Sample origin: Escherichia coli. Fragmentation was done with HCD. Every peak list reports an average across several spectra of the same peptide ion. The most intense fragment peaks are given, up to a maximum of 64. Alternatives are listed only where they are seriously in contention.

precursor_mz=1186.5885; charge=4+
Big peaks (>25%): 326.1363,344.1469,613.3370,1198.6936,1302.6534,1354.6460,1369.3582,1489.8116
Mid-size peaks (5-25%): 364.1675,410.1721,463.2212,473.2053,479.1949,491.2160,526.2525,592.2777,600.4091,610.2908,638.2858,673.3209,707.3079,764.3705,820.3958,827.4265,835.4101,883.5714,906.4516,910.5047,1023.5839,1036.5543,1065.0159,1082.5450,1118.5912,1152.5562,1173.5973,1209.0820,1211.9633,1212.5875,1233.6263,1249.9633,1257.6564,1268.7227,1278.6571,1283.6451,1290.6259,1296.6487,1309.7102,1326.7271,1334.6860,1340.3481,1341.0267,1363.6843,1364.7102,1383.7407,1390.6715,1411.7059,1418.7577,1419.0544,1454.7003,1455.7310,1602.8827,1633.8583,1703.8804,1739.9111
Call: EVDFFSIGTNDLTQYTLAVDRGN[Deamidated]DMISHLYQPMSPSVLNLIK
Chance of being right: 80%
Lower-ranked matches: EVDFFSIGTN[Deamidated]DLTQYTLAVDRGNDMISHLYQPMSPSVLNLIK, 5%
The fragments leave the site open.
Marked peaks under the best match: y5 at 600.4091, y8 at 883.5714, y11 at 1198.6936, y12 at 1326.7271, y13 at 1489.8116, y14 at 1602.8827, y22^2 at 1257.6564, y24^2 at 1364.7102, y31^3 at 1173.5973, y32^3 at 1211.9633, y33^3 at 1249.9633, y34^3 at 1283.6451, y35^3 at 1302.6534, y36^3 at 1340.3481, y37^3 at 1369.3582, b3 at 344.1469, b4 at 491.2160, b5 at 638.2858, y12-17 at 1309.7102, b3-18 at 326.1363, b4-18 at 473.2053, b6-18 at 707.3079, b7-18 at 820.3958, a4 at 463.2212, a5 at 610.2908, DFF internal at 410.1721